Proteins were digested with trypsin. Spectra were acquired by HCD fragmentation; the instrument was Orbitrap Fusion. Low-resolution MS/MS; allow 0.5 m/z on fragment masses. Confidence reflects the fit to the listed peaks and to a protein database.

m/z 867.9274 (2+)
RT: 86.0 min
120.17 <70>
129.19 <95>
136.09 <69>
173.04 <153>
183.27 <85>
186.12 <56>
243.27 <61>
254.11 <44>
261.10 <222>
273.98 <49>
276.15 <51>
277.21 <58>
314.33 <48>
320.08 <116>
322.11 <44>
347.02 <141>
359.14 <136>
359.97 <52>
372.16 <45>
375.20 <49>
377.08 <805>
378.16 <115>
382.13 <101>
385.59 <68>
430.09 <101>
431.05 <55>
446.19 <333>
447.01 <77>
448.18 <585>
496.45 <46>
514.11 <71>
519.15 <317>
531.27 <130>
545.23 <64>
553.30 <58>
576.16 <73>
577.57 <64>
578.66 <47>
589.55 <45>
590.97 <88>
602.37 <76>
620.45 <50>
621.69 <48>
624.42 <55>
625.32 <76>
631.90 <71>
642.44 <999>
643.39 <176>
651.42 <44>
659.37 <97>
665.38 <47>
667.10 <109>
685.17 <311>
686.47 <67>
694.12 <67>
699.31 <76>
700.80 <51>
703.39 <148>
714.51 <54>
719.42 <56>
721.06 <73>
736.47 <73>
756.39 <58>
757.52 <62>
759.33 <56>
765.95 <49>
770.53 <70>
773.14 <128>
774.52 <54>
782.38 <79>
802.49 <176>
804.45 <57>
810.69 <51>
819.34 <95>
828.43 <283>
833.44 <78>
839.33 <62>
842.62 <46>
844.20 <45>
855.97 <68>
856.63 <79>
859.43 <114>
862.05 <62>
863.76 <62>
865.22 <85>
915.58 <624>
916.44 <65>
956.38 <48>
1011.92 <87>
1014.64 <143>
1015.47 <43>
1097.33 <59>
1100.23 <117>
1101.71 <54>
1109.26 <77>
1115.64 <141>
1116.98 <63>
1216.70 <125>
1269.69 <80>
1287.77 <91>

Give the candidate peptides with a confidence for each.
#1 [Carbamyl]-EFGAATTVSWPVGQGGK (good)

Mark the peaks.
[(261.10, "y3 +GGK"), (446.19, "y5 +GQ"), (545.23, "y6 +V"), (642.44, "y7 +P"), (828.43, "y8 +W"), (915.58, "y9 +S"), (1014.64, "y10 +V"), (1115.64, "y11 +T"), (1216.70, "y12 +T"), (1287.77, "y13 +A"), (173.04, "b1 +[Carbamyl]-E"), (320.08, "b2 +F"), (377.08, "b3 +G"), (448.18, "b4 +A"), (519.15, "b5 +A"), (620.45, "b6 +T"), (129.19, "y1-H2O"), (186.12, "y2-H2O"), (372.16, "y4-NH3"), (624.42, "y7-H2O"), (625.32, "y7-NH3"), (1269.69, "y13-H2O"), (773.14, "y16-H2O^2"), (359.14, "b3-H2O"), (430.09, "b4-H2O"), (602.37, "b6-H2O"), (703.39, "b7-H2O"), (802.49, "b8-H2O"), (120.17, "Imm-F"), (378.16, "b3 iso1"), (447.01, "y5 iso1"), (643.39, "y7 iso1"), (916.44, "y9 iso1"), (1015.47, "y10 iso1")]